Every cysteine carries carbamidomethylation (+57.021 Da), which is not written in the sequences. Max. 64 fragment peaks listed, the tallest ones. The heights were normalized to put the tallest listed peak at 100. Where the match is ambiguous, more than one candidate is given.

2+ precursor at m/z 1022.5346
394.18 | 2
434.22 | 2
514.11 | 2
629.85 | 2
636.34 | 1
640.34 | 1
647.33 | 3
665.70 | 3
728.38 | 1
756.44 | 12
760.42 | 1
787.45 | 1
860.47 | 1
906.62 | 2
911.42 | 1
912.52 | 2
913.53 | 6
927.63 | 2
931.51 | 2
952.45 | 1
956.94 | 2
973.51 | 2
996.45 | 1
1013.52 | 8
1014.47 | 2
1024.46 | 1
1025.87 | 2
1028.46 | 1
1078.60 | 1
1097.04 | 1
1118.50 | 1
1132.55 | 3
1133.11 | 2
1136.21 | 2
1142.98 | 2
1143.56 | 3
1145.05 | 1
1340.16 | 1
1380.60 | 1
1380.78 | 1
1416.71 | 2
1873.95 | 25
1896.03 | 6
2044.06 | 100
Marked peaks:
  756.44 y7
  912.52 y9
  1013.52 p-H2O^2+
  1132.55 b11
  1873.95 y18
  2044.06 p
Peptide candidates:
  VAPGTHTASFYGVPGSLNIR (0.60)
  anything else (0.40)

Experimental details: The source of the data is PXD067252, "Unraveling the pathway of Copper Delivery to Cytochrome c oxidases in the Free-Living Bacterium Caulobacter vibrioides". Organism: Caulobacter vibrioides NA1000. Recorded for this sample: strain: NA1000; material: whole cells. The proteins had been digested by trypsin. Analysis was carried out on timsTOF Pro.